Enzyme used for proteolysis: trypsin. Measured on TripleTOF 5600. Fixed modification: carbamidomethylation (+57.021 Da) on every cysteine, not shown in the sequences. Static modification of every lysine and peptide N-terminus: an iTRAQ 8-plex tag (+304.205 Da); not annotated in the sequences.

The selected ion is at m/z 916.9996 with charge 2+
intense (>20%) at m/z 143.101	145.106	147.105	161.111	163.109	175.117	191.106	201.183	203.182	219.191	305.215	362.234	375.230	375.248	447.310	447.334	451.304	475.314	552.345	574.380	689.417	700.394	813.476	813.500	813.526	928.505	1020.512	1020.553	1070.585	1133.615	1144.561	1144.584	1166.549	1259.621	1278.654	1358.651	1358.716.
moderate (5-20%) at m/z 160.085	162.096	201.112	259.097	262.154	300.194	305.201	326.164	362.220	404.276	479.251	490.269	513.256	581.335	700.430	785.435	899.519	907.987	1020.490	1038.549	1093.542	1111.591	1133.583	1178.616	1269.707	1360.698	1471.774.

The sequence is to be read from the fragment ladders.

Precursor (2+) at m/z 916.9996: neutral mass 1831.985 Da.

y ladder, starting at 19.018 for water plus a proton, read from the C-terminus:
y1 175.117: +156.099 = R
y2 262.154: +87.037 = S
y3 375.230: +113.076 = L/I
y4 490.269: +115.039 = a mass that would fit D
y6 700.394: +210.125 = a mass that would fit L/I + P
y7 813.476: +113.082 = L/I
y8 928.505: +115.029 = D
y10 1144.584: +216.079 = a mass that would fit D + T, or E + S
y11 1259.621: +115.037 = D
y13 1471.774: +212.153 = a mass that would fit L/I + V
Remaining mass between the last y ion and MH+: 361.22 = G with the terminal +304.21

The b series goes from the N-terminus, and its starting value is a proton (1.007):
b1 362.234: +361.227 = G with the terminal +304.21
b2 475.314: +113.080 = L/I
b3 574.380: +99.066 = V
b4 689.417: +115.037 = D
b? 1020.512: +331.095 = a gap, left open
b? 1133.615: +113.103 = L/I

Sequence with mass gaps: GLVD{216.079}DL{210.125}{115.039}LSR. Any L could be I.

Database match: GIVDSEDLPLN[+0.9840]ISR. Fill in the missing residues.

216.079 Da is SE, whose residues add up to 216.075.
210.125 Da is PL, whose residues add up to 210.137.
115.039 Da is N[+0.9840], whose residues add up to 115.027.
The whole peptide comes to 1831.983 Da, against 1831.985 measured.

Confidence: very high
What each peak is:
| m/z | ion |
|---|---|
| 813.48 | y(7) |
| 375.23 | y(3) |
| 475.31 | b(2) |
| 1020.51 | b(7) |
| 700.39 | y(6) |
| 1144.58 | y(10) |
| 689.42 | b(4) |
| 362.23 | b(1) |
| 175.12 | y(1) |
| 1133.62 | b(8) |
| 1259.62 | y(11) |
| 574.38 | b(3) |
| 305.22 | cleaved tag |
| 928.51 | y(8) |
| 907.99 | precursor-H2O²⁺ |
| 1471.77 | y(13) |
| 490.27 | y(4) |
| 262.15 | y(2) |